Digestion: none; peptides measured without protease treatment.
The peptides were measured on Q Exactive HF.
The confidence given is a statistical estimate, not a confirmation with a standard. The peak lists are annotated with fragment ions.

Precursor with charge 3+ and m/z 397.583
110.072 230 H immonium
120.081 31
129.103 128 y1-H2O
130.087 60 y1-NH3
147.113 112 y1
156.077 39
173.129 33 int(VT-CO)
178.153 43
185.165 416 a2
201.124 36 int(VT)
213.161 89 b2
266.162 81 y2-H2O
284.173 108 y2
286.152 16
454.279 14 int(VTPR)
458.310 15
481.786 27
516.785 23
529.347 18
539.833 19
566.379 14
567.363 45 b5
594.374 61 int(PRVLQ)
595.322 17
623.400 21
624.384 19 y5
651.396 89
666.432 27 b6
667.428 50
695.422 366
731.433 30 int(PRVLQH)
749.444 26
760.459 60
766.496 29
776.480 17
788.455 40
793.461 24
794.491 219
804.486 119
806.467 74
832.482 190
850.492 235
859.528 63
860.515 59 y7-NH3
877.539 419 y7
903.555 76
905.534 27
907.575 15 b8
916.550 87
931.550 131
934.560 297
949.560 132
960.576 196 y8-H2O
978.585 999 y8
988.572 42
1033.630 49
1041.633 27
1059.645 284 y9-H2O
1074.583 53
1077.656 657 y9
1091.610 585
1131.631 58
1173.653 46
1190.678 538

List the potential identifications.
LVTPRVLQHK
Chance of being right: 0.98
Alternative assignments: none

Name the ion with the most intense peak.
The ion observed at m/z 978.585 is y8. It represents the last 8 residues (TPRVLQHK), charge 1+.

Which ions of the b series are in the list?
b2, b5, b6 and b8.